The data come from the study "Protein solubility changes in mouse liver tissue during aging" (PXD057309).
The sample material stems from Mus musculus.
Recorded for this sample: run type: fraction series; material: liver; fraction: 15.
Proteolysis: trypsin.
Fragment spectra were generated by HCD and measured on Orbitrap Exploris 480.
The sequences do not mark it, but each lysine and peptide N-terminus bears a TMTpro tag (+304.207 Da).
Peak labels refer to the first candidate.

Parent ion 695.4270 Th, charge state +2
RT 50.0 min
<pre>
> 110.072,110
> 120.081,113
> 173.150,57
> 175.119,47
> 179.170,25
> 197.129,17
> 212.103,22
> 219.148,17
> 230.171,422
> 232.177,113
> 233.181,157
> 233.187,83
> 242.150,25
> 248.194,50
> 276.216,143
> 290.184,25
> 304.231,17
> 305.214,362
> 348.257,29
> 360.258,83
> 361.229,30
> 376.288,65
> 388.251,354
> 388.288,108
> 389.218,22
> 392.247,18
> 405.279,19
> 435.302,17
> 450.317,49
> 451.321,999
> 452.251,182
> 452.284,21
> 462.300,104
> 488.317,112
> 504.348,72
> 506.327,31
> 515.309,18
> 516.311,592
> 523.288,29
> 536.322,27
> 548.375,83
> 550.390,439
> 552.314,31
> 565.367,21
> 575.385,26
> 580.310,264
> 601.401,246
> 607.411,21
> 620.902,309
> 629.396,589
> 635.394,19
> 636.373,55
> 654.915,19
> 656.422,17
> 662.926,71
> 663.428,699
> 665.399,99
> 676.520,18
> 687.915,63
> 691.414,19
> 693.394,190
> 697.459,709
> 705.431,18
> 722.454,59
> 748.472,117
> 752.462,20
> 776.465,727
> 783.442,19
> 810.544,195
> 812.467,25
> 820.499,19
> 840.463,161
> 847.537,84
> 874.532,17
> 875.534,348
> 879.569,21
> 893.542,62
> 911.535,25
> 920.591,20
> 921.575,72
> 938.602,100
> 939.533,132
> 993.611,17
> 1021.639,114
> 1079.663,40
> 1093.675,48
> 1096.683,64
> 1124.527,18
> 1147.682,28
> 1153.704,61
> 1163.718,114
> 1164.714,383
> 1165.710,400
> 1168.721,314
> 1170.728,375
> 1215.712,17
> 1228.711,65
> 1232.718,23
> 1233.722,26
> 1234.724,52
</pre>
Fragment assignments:
* 451.321 = y1 +K
* 550.390 = y2 +V
* 607.411 = y3 +G
* 392.247 = b1 +S
* 523.288 = b2 +M
* 636.373 = b3 +I
* 783.442 = b4 +F
* 840.463 = b5 +G
* 939.533 = b6 +V
* 812.467 = a5
* 911.535 = a6
* 120.081 = imm F
* 305.214 = tag ion
Call: SMIFGVK [fair]; else M(ox)GALFVK [speculative]
Another sequence also explains some of the peaks.